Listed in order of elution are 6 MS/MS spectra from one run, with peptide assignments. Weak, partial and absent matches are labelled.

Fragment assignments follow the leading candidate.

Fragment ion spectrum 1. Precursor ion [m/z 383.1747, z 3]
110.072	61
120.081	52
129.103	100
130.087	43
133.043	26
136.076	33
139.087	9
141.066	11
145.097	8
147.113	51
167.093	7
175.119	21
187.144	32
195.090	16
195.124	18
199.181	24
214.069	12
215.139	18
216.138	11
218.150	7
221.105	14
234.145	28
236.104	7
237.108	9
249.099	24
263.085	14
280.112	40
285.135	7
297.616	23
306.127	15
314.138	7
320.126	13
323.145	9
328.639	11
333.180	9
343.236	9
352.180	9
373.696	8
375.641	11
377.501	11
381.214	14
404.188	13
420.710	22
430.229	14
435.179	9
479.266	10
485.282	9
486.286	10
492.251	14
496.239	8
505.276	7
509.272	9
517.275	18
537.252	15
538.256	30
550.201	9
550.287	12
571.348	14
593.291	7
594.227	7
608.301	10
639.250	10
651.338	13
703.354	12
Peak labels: y_1 = 147.113, y_2 = 234.145, y_3 = 381.214, y_4 = 509.272, y_6 = 703.354, y_6²⁺ = 352.180, y_7²⁺ = 420.710, b_5 = 639.250, b_5²⁺ = 320.126, y_1-H2O = 129.103, y_1-NH3 = 130.087, y_4-NH3 = 492.251, b_6-NH3²⁺ = 375.641, a_1 = 133.043, a_2 = 280.112, parent-NH3³⁺ = 377.501, internal GHQ = 323.145, Imm-H = 110.072, Imm-F = 120.081
Potential peptides:
* C[Carbamidomethyl]FHGHQFSK (0.99)
Formula: C51H70N16O13S | Bond coverage: 6 of 8 | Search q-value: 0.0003 | Observed mass: 1146.502 Da

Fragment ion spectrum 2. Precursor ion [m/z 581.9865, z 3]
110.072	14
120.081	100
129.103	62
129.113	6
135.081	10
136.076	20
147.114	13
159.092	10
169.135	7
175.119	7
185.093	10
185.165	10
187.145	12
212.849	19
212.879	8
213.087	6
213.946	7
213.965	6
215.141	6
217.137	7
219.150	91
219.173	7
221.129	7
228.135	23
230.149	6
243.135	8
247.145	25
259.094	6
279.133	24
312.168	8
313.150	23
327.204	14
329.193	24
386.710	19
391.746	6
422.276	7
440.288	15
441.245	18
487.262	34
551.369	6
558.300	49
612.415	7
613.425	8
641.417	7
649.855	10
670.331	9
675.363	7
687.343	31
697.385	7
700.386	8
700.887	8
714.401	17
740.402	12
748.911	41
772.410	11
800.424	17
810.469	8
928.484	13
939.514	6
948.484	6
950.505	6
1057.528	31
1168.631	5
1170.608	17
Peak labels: y_1 = 175.119, y_3 = 329.193, y_5 = 487.262, y_6 = 558.300, y_7 = 687.343, y_8 = 800.424, y_9 = 928.484, y_10 = 1057.528, y_11 = 1170.608, y_12²⁺ = 649.855, y_13²⁺ = 700.386, y_14²⁺ = 748.911, b_2 = 247.145, y_3-NH3 = 312.168, y_14-NH3²⁺ = 740.402, b_10-NH3 = 1168.631, a_2 = 219.150, internal IE-CO = 215.141, internal TK = 230.149, internal IE = 243.135, internal GTPG = 313.150, internal PTK = 327.204, internal PTKI = 440.288, internal PTKIEQ = 697.385, Imm-F = 120.081, Imm-R = 129.113, y_13²⁺ M+1 = 700.887
Potential peptides:
* FVPTKIEQLEAGTPGR selected as M+1 (0.99)
Formula: C78H127N21O24 | Bond coverage: 12 of 15 | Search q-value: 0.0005 | Observed mass: 1742.938 Da (M+1 peak)

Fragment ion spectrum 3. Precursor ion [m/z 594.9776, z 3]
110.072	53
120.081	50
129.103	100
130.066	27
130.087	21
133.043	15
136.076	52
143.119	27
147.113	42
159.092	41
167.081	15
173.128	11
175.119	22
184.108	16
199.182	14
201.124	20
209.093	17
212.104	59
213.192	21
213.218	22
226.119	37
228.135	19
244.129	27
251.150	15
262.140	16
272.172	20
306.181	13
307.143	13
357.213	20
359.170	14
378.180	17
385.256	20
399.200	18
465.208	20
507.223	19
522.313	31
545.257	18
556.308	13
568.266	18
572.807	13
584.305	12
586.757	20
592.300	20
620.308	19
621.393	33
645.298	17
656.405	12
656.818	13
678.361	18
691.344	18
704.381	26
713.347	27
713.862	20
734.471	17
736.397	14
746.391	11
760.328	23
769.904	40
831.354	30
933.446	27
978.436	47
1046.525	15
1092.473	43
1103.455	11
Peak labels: y_1 = 147.113, y_2 = 307.143, y_3 = 378.180, y_4 = 507.223, y_5 = 620.308, y_6 = 691.344, y_8 = 933.446, y_9 = 1046.525, y_10²⁺ = 592.300, y_11²⁺ = 656.818, y_13²⁺ = 769.904, b_2 = 244.129, b_3 = 357.213, b_6 = 736.397, y_1-H2O = 129.103, y_1-NH3 = 130.087, b_2-H2O = 226.119, b_10-H2O²⁺ = 572.807, Imm-H = 110.072, Imm-C(cam) = 133.043
Potential peptides:
* DKIIEHLNQALEAC[Carbamidomethyl]K selected as M+1 (0.99)
Formula: C76H128N22O25S | Bond coverage: 12 of 14 | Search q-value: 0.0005 | Observed mass: 1781.911 Da (M+1 peak)

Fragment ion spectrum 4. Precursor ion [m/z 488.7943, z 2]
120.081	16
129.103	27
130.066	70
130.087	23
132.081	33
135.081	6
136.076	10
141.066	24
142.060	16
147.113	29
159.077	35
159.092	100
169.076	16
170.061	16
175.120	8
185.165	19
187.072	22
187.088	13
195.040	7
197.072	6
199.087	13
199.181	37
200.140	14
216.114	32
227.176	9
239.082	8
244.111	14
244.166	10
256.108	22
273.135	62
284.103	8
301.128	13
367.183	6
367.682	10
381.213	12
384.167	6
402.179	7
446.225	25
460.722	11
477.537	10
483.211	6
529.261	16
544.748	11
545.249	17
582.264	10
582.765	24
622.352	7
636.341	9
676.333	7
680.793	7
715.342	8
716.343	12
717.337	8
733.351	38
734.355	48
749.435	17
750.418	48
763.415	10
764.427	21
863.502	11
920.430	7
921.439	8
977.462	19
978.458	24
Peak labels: y_1 = 147.113, y_3 = 381.213, y_6 = 622.352, y_8 = 750.418, y_9 = 863.502, b_2 = 227.176, y_1-H2O = 129.103, y_1-NH3 = 130.087, a_2 = 199.181, Imm-F = 120.081
Potential peptides:
* ILGAGAISFK (0.80)
Observed mass: 975.574 Da

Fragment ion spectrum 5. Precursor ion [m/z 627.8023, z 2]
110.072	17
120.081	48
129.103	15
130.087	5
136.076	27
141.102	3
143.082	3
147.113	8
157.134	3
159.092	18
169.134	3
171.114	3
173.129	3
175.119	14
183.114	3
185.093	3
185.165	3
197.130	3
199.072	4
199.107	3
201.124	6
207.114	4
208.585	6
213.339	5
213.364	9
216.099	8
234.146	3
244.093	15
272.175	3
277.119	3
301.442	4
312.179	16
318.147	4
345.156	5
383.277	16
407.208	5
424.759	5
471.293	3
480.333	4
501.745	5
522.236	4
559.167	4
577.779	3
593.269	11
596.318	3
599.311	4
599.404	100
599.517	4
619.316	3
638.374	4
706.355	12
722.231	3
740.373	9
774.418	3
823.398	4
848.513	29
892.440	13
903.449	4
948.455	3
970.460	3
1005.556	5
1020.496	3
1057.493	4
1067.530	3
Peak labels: y_1 = 175.119, y_3 = 407.208, y_4 = 522.236, y_5 = 593.269, y_6 = 706.355, y_7 = 892.440, y_8 = 1020.496, y_8-H2O²⁺ = 501.745, b_3-H2O = 345.156, a_2 = 207.114, Imm-F = 120.081, Imm-W = 159.092
Potential peptides:
* FSQWIADTMR (0.99)
Formula: C56H83N15O16S | Bond coverage: 7 of 9 | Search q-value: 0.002 | Observed mass: 1253.590 Da

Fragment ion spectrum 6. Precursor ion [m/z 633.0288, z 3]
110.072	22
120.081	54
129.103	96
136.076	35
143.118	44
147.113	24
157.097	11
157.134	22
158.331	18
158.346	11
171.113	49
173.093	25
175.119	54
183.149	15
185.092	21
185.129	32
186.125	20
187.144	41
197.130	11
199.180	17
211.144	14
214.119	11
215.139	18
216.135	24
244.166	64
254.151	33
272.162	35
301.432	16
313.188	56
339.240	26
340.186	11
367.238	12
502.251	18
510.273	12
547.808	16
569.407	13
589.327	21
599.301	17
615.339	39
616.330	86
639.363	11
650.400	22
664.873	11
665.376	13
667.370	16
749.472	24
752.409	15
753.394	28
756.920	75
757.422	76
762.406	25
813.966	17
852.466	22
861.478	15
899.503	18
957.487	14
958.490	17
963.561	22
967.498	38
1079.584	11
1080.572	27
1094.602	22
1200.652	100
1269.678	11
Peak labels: y_1 = 147.113, y_2 = 244.166, y_4 = 502.251, y_5 = 615.339, y_6 = 762.406, y_7 = 861.478, y_10 = 1200.652, y_11²⁺ = 664.873, y_13²⁺ = 756.920, y_16²⁺ = 899.503, b_2 = 171.113, b_3 = 272.162, y_1-H2O = 129.103, b_3-H2O = 254.151, b_4-H2O = 367.238, a_2 = 143.118, internal PSK = 313.188, internal KPI = 339.240, internal PIE = 340.186, Imm-F = 120.081, y_11²⁺ M+1 = 665.376, y_13²⁺ M+1 = 757.422
Potential peptides:
* VATLPSKPIEVFIEEPK (0.99)
Formula: C89H145N19O26 | Bond coverage: 12 of 16 | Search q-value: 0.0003 | Observed mass: 1896.065 Da

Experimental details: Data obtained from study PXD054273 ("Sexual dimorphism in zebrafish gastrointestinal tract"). Origin (species): Danio rerio. Experimental condition: material: gastrointestinal tract. Proteolysis was carried out with trypsin. MS2 spectra: HCD, acquired on Q Exactive HF.